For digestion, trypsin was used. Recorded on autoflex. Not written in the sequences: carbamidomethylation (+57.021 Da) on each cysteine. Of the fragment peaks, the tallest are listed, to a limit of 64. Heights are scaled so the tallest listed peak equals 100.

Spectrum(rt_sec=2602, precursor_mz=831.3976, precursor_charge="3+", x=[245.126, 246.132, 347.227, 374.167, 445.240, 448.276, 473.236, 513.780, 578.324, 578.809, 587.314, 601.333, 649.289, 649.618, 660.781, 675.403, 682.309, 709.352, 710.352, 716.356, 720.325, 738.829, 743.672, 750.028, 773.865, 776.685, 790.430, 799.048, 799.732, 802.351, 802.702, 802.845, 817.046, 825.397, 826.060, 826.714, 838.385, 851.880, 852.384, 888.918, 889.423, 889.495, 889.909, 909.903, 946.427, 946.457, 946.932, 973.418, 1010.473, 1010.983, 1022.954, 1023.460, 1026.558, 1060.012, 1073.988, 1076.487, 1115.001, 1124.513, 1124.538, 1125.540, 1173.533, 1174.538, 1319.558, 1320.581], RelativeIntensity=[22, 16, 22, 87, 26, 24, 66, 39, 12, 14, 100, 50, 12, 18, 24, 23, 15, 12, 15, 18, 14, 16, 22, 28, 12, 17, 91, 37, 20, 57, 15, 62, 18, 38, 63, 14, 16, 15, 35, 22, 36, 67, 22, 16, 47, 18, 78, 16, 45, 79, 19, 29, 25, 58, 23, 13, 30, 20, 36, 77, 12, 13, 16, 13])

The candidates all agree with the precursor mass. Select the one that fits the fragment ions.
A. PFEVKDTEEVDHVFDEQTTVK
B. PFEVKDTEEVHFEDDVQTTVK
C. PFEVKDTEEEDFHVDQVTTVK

Choice C, PFEVKDTEEEDFHVDQVTTVK. Count the b and y ions that match: 18 for A, 21 for B and 28 for C.

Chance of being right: 99%
Peak identities: 347.227 -> y3; 448.276 -> y4; 675.403 -> y6; 790.430 -> y7; 889.495 -> y8; 1026.558 -> y9; 513.780 -> y9++; 587.314 -> y10++; 709.352 -> y12++; 773.865 -> y13++; 838.385 -> y14++; 888.918 -> y15++; 946.427 -> y16++; 1010.473 -> y17++; 1060.012 -> y18++; 1124.538 -> y19++; 799.048 -> y20+++; 245.126 -> b2; 374.167 -> b3; 473.236 -> b4; 601.333 -> b5; 716.356 -> b6; 946.457 -> b8; 1319.558 -> b11; 802.351 -> b13++; 851.880 -> b14++; 973.418 -> b16++; 1022.954 -> b17++; 1173.533 -> b20++; 578.809 -> y10-NH3++; 1115.001 -> b19-H2O++; 445.240 -> a4; 825.397 -> parent-H2O+++; 889.423 -> y15++ isotope; 946.932 -> y16++ isotope; 1010.983 -> y17++ isotope; 1023.460 -> b17++ isotope